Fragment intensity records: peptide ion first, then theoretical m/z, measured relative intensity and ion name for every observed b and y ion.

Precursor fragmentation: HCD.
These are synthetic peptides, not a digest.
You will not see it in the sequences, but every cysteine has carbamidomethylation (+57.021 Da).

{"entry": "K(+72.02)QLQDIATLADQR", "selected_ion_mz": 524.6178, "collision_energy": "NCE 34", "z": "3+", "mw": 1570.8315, "mz": [175.119, 285.666, 301.666, 303.178, 329.182, 343.179, 399.721, 418.204, 442.266, 489.242, 570.325, 602.326, 685.352, 686.365, 703.373, 774.410, 798.436, 869.473, 970.520], "intensity": [0.315, 0.040, 0.037, 1.000, 0.351, 0.035, 0.033, 0.137, 0.274, 0.607, 0.133, 0.339, 0.621, 0.223, 0.428, 0.299, 0.112, 0.052, 0.030], "label": ["y1", "b4 2+", "y5 2+", "y2", "b2", "b5 2+", "b6 2+", "y3", "b3", "y4", "b4", "y5", "b5", "y12 2+", "y6", "y7", "b6", "b7", "b8"]}

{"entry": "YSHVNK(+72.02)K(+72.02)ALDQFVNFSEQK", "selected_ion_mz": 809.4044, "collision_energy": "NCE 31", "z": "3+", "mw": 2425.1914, "mz": [147.113, 251.103, 275.171, 301.140, 388.162, 401.198, 404.214, 426.217, 487.230, 491.246, 501.256, 536.775, 563.780, 593.317, 601.273, 621.293, 638.314, 650.830, 714.859, 752.357, 788.394, 801.389, 837.928, 851.426, 913.470, 998.494, 1001.505, 1072.542, 1126.553, 1185.626, 1241.580, 1300.653, 1354.664, 1425.701, 1428.712, 1939.976], "intensity": [0.380, 0.019, 0.250, 0.084, 0.142, 0.060, 0.113, 0.045, 0.177, 0.394, 0.380, 0.365, 0.069, 0.095, 0.155, 0.032, 0.362, 0.164, 0.112, 0.759, 0.104, 0.398, 0.094, 1.000, 0.037, 0.418, 0.439, 0.573, 0.197, 0.292, 0.443, 0.153, 0.034, 0.075, 0.059, 0.021], "label": ["y1", "b2", "y2", "b5 2+", "b3", "b6 2+", "y3", "y7 2+", "b4", "y4", "b7 2+", "b8 2+", "y9 2+", "b9 2+", "b5", "y10 2+", "y5", "b10 2+", "b11 2+", "y6", "b12 2+", "b6", "b13 2+", "y7", "y14 2+", "y8", "b7", "b8", "y9", "b9", "y10", "b10", "y11", "y12", "b11", "y15"]}

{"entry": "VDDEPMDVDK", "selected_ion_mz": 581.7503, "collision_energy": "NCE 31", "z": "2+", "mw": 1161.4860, "mz": [147.113, 215.103, 262.140, 330.130, 352.668, 361.208, 459.172, 476.235, 556.225, 607.276, 687.265, 704.328, 802.292, 833.371, 948.398, 1063.425], "intensity": [0.847, 0.461, 0.434, 0.555, 0.091, 0.174, 0.158, 0.232, 0.009, 0.065, 0.033, 1.000, 0.013, 0.146, 0.467, 0.377], "label": ["y1", "b2", "y2", "b3", "y6 2+", "y3", "b4", "y4", "b5", "y5", "b6", "y6", "b7", "y7", "y8", "y9"]}